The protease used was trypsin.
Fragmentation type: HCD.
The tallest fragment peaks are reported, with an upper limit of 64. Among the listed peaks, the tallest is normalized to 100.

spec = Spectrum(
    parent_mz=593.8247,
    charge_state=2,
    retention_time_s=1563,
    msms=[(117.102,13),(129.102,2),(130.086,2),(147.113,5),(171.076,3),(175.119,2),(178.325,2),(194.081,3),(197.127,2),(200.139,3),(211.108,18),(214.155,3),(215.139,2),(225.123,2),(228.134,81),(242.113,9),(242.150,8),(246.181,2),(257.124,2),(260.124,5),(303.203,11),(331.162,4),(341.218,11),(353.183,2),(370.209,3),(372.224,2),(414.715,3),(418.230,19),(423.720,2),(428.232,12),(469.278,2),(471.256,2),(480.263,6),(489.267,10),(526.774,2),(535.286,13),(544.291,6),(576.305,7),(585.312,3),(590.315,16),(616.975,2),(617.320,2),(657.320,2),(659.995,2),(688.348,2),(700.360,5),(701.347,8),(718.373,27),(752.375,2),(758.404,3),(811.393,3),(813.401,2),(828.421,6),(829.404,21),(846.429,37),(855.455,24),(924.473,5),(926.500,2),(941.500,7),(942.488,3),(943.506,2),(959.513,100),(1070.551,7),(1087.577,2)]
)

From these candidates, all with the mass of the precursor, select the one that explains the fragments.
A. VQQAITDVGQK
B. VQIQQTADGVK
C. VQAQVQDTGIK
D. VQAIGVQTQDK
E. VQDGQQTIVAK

B
b and y ions that find a matching peak: 7 for A, 16 for B, 6 for C, 8 for D and 6 for E.

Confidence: 99%
Peak annotations: 129.10 -> y1-H2O | 130.09 -> y1-NH3 | 147.11 -> y1 | 200.14 -> a2 | 211.11 -> b2-NH3 | 214.16 -> QI-CO internal | 228.13 -> b2 | 242.15 -> QI internal | 246.18 -> y2 | 257.12 -> QQ internal | 303.20 -> y3 | 341.22 -> b3 | 370.21 -> QIQ internal | 414.72 -> y8-H2O++ | 418.23 -> y4 | 423.72 -> y8++ | 469.28 -> b4 | 471.26 -> y5-H2O | 480.26 -> y9++ | 489.27 -> y5 | 535.29 -> y10-H2O++ | 544.29 -> y10++ | 585.31 -> p-NH3++ | 590.32 -> y6 | 700.36 -> y7-H2O | 701.35 -> y7-NH3 | 718.37 -> y7 | 828.42 -> y8-H2O | 829.40 -> y8-NH3 | 846.43 -> y8 | 941.50 -> y9-H2O | 942.49 -> y9-NH3 | 959.51 -> y9 | 1070.55 -> y10-NH3 | 1087.58 -> y10